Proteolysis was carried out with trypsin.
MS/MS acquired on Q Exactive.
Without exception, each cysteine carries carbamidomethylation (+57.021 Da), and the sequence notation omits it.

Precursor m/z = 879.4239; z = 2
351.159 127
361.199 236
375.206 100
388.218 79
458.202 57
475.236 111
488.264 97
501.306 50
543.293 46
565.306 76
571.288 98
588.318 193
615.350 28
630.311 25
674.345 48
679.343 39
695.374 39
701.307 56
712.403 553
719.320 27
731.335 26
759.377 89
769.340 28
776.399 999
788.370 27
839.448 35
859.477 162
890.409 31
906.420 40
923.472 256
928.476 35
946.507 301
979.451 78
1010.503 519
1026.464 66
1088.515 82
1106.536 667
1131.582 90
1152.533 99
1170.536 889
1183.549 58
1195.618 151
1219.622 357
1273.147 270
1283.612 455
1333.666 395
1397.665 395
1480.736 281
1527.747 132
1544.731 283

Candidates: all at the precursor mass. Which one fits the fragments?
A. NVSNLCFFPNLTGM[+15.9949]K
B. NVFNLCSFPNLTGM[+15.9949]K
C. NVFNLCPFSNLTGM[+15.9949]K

(B)
b and y ions matched to peaks: 5 for A, 11 for B and 9 for C.

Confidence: 99%
Matched peaks:
* 375.206 = int. FNL
* 458.202 = b4-NH3
* 475.236 = b4
* 501.306 = y5-CH4SO
* 565.306 = y5
* 571.288 = b5-NH3
* 588.318 = b5
* 615.350 = y6-CH4SO
* 679.343 = y6
* 712.403 = y7-CH4SO
* 759.377 = y7-NH3
* 776.399 = y7
* 859.477 = y8-CH4SO
* 923.472 = y8
* 946.507 = y9-CH4SO
* 1010.503 = y9
* 1106.536 = y10-CH4SO
* 1152.533 = y10-H2O
* 1170.536 = y10
* 1219.622 = y11-CH4SO
* 1283.612 = y11
* 1333.666 = y12-CH4SO
* 1397.665 = y12
* 1480.736 = y13-CH4SO
* 1544.731 = y13